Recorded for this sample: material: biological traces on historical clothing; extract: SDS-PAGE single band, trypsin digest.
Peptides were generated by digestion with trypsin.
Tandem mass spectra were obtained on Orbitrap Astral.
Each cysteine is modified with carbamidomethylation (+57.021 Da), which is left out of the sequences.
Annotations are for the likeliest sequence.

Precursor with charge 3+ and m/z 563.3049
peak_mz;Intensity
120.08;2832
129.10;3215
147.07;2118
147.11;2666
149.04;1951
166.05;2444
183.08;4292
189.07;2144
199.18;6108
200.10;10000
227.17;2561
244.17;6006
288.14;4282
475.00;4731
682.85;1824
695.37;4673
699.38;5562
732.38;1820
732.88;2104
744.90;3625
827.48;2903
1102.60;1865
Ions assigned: 120.08 = F immonium, 129.10 = y1-H2O, 147.11 = y1, 183.08 = b2-NH3, 189.07 = internal GM, 200.10 = b2, 244.17 = y2, 288.14 = internal VGM, 695.37 = y12^2, 699.38 = y6, 744.90 = y13^2, 827.48 = y7, 1102.60 = y9
Interpretation: AQVGMVFQKPNPFPK 99%
Modifications: none
Formula: C79H122N20O19S
Precursor error: +0.8 ppm
Matched intensity: 68%
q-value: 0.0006
Residues whose order the peaks leave open: A1-Q2, G4-V6, F7-Q8, P10-F13